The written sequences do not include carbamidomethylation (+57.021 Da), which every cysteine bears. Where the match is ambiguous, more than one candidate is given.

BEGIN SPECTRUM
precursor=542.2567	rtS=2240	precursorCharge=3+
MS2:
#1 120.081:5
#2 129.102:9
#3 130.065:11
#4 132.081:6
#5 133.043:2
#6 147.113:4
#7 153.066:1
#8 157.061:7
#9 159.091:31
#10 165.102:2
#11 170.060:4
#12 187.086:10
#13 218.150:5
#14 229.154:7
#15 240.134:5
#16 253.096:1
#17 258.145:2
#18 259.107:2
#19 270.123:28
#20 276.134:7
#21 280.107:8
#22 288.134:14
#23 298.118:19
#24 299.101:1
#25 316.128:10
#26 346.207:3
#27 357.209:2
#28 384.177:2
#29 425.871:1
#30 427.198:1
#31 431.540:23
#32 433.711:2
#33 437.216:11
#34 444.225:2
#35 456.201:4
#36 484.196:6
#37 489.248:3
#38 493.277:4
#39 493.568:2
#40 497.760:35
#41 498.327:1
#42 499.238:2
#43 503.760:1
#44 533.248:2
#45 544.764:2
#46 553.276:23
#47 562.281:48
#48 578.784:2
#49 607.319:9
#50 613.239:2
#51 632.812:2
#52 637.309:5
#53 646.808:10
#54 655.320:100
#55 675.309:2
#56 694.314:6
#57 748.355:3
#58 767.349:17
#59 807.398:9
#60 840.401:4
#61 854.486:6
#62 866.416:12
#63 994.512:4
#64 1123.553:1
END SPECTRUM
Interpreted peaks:
  147.113 y1+
  218.150 y2+
  346.207 y3+
  493.277 y4+
  607.319 y5+
  767.349 y6+
  384.177 y6++
  866.416 y7+
  433.711 y7++
  994.512 y8+
  497.760 y8++
  1123.553 y9+
  562.281 y9++
  655.320 y10++
  437.216 y10+++
  748.355 y11++
  499.238 y11+++
  316.128 b2+
  129.102 y1-H2O+
  489.248 y8-NH3++
  553.276 y9-H2O++
  646.808 y10-NH3++
  298.118 b2-H2O+
  484.196 b3-H2O+
  613.239 b4-H2O+
  840.401 b6-H2O+
  288.134 a2+
  240.134 internal EK-H2O
  258.145 internal EK
  276.134 internal FQ
  444.225 internal WEK
  120.081 F immonium
  133.043 C(cam) immonium
  159.091 W immonium
Call: EWWEKVCNFQAK
Confidence: secure
Chemical formula: C75H105N19O20S; Theoretical neutral mass: 1623.7504 Da; Residues whose order the peaks leave open: none

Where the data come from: Recorded for this sample: run type: standard. Fragmentation | HCD. Source: synthetic peptides.